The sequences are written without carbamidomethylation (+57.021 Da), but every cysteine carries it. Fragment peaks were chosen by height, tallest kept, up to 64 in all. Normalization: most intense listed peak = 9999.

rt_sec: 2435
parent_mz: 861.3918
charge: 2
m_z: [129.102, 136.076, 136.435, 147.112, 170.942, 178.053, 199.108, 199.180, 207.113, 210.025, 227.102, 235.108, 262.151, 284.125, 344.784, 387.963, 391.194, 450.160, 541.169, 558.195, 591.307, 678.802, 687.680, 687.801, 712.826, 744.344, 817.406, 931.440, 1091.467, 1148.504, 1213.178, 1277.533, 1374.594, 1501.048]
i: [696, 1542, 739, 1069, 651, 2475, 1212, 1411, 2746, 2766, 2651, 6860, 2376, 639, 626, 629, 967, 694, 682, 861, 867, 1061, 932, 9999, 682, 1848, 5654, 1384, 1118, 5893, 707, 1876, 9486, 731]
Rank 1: YALPEGCNPETVESR [99%]
Molecular formula: C72H112N20O27S
Mass error: -2.1 ppm
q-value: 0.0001
Residues the ladder does not order: Y1-A2, G6-C7, P9-E10, T11-V12, S14-R15
Assigned peaks: {"y12++": 687.801, "y12": 1374.594, "b2": 235.108, "y10": 1148.504, "y7": 817.406, "a2": 207.113, "PE internal": 227.102, "y2": 262.151, "y11": 1277.533, "y13++": 744.344, "imm. Y": 136.076, "y8": 931.440, "PE-CO internal": 199.108, "y12-H2O++": 678.802, "y3": 391.194, "y5": 591.307, "PEGCN internal": 558.195, "PEG internal": 284.125}

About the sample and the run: Protease: trypsin. Fragmentation: HCD; instrument: Q Exactive.